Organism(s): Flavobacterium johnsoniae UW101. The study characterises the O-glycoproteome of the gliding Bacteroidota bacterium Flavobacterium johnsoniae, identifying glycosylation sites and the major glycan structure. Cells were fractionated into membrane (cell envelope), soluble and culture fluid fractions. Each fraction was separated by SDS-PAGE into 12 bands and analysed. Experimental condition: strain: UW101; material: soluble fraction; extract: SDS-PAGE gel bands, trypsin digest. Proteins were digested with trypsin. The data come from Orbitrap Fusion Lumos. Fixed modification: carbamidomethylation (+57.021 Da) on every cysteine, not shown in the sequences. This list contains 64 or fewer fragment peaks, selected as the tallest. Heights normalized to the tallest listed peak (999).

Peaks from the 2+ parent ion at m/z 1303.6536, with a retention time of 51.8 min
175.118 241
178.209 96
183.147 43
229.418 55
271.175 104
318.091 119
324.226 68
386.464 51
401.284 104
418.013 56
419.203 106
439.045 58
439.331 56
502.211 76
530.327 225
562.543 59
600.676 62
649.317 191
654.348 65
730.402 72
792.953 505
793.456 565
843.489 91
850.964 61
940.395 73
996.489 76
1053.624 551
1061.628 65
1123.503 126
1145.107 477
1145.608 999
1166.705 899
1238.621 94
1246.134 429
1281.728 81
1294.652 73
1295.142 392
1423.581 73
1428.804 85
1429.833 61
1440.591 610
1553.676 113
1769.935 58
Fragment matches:
- 175.118: y1 +R
- 401.284: y3 +LL
- 530.327: y4 +E
- 730.402: y6 +AE
- 843.489: y7 +L
- 1053.624: y9 +PL
- 1166.705: y10 +I
- 1281.728: y11 +D
- 1428.804: y12 +F
- 792.953: y13++ +R
- 1145.107: y20++
- 1246.134: y22++ +SD
- 318.091: b3 +DSD
- 502.211: b5 +LA
- 1440.591: b13
- 1553.676: b14 +I
- 271.175: y2-NH3
- 1769.935: y15-NH3
- 1294.652: precursor-H2O++
- 1295.142: precursor-NH3++
- 324.226: internal-IPL
- 419.203: internal-DRF
- 793.456: y13++ iso1
- 1145.608: y20++ iso1
Putative peptide: DSDLAGFNSDRFDIPLLAEELLR
Confidence: 0.99
Runners-up: none found
Modified residues: none
Intensity explained: 83%
Source protein: Exonuclease, RNase T and DNA polymerase III (Fjoh_4987, A5F9Y6)
Protein positions: 87-109